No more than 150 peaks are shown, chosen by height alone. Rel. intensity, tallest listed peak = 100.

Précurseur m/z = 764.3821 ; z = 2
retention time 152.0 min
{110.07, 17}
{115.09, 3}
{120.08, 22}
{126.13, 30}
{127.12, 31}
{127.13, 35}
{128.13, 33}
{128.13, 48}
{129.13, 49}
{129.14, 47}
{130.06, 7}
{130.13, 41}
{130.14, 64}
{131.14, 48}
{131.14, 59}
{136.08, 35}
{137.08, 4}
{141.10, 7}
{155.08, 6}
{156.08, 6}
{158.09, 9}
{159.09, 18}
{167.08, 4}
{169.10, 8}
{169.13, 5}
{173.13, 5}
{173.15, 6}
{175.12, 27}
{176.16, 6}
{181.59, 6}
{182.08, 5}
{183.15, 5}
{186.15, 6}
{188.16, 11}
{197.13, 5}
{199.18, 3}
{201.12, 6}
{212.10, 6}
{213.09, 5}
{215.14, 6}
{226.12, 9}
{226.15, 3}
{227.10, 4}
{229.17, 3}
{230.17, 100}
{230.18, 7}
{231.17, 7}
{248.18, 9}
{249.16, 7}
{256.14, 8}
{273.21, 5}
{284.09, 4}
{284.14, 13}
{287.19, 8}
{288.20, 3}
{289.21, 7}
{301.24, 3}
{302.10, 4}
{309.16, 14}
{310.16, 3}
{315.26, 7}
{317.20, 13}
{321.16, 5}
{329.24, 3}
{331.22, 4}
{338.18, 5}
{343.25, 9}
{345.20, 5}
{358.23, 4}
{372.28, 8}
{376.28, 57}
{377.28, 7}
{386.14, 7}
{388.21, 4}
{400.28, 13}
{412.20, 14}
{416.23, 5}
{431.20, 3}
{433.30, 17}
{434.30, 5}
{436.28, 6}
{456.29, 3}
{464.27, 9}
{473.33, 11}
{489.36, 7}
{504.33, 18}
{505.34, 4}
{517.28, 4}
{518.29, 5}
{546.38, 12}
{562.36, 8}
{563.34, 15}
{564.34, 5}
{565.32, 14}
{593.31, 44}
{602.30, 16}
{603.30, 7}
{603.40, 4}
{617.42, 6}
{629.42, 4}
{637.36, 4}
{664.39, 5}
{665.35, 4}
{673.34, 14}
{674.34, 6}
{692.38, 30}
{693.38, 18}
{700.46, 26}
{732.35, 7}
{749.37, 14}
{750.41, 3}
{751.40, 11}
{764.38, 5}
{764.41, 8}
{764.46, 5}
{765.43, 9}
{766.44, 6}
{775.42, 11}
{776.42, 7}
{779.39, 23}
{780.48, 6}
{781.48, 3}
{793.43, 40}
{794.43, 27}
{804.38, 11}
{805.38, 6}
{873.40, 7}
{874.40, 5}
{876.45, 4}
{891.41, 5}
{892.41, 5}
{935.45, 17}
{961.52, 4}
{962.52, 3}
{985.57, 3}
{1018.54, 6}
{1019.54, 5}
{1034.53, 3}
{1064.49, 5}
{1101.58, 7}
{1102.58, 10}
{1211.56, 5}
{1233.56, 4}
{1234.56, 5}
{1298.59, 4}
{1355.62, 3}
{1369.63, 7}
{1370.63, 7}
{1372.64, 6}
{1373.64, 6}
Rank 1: [TMT6plex]-SFEWPWQYR (high)
Calculated mass: 1526.7509 Da
Error: -0.8 ppm
Explained intensity: 51%
Backbone bonds with an ion: 7 of 8
Precursor neutral mass: 1526.750 Da
Peptide ends: one end was not made by the enzyme
Annotation: {"120.08": "Imm-F", "126.13": "reporter ion", "127.12": "reporter ion", "127.13": "reporter ion", "128.13": "reporter ion", "128.13": "reporter ion", "129.13": "reporter ion", "129.14": "reporter ion", "130.13": "reporter ion", "130.14": "reporter ion", "131.14": "reporter ion", "131.14": "reporter ion", "136.08": "Imm-Y", "137.08": "Imm-Y+i", "158.09": "y(1)-NH3", "159.09": "Imm-W", "175.12": "y(1)", "230.17": "tag ion", "231.17": "tag ion+i", "289.21": "a(1)", "317.20": "b(1)", "321.16": "y(2)-NH3", "338.18": "y(2)", "412.20": "int PWQ", "436.28": "a(2)", "464.27": "b(2)", "565.32": "a(3)", "593.31": "b(3)", "732.35": "y(5)-NH3", "749.37": "y(5)", "751.40": "a(4)", "764.38": "precursor^2", "779.39": "b(4)", "876.45": "b(5)", "935.45": "y(6)", "1064.49": "y(7)", "1211.56": "y(8)"}

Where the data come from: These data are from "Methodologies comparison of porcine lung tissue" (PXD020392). The biological material was derived from Sus scrofa domesticus. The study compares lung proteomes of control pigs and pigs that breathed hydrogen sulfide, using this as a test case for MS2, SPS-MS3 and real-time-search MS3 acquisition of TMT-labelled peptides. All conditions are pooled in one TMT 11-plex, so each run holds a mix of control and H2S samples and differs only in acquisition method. Conditions of this sample: material: lung tissue; tmt mix: control and hydrogen sulfide inhalation lung samples; fraction: fraction 4. Digestion enzyme: trypsin. Fragmentation by HCD; spectra measured on Orbitrap Fusion Lumos.